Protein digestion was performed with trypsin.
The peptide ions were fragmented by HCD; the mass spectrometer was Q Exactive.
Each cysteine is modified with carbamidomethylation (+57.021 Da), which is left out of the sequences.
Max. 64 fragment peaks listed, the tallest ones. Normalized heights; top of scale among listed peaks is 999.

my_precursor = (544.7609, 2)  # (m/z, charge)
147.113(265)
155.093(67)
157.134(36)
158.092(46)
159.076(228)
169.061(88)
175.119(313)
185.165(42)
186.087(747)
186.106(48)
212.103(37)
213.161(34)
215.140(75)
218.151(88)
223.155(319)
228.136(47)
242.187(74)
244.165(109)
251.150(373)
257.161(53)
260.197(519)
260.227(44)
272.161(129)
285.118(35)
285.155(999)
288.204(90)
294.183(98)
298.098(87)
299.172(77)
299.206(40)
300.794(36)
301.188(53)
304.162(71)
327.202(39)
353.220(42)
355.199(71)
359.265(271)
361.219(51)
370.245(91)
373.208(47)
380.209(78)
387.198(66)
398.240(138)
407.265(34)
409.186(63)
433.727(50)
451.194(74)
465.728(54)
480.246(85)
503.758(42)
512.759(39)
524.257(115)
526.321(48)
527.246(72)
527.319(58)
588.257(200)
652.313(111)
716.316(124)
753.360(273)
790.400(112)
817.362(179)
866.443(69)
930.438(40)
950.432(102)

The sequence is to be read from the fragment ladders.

The 2+ precursor at m/z 544.7609 corresponds to a neutral mass of 1087.507 Da.

Series: y; read from: C-terminus; start: water plus a proton (19.018):
y1 175.119: +156.101 = R
y2 304.162: +129.043 = E
y3 451.194: +147.032 = M(+15.99)
y4 588.257: +137.063 = H
y5 716.316: +128.059 = Q
y6 817.362: +101.046 = T
y7 930.438: +113.076 = L/I
Last y -> MH+ (whole peptide): 158.08 = a gap, perhaps A + S, or G + T

b series, read from the N-terminus, beginning at a proton (1.007):
b2 159.076: +158.069 = a gap, perhaps A + S, or G + T
b3 272.161: +113.085 = L/I
b4 373.208: +101.047 = T

These steps get as far as <158.069>LTQHM[Oxidation]ER, leaving the gaps open. L is written for L/I.

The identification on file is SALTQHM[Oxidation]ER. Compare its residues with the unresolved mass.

The gap of 158.069 is SA, calculated 158.069.
The whole peptide comes to 1087.508 Da, against 1087.507 measured.

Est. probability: 99%
Assignments: 175.12 -> y1; 753.36 -> y6-64; 159.08 -> b2; 588.26 -> y4; 817.36 -> y6; 272.16 -> b3; 716.32 -> y5; 524.26 -> y4-64; 652.31 -> y5-64; 244.17 -> a3; 451.19 -> y3; 355.20 -> b4-18; 304.16 -> y2; 866.44 -> y7-64; 387.20 -> y3-64; 409.19 -> y6^2+; 465.73 -> y7^2+; 433.73 -> y7-64^2+; 373.21 -> b4; 158.09 -> y1-17; 930.44 -> y7; 512.76 -> parent-64^2+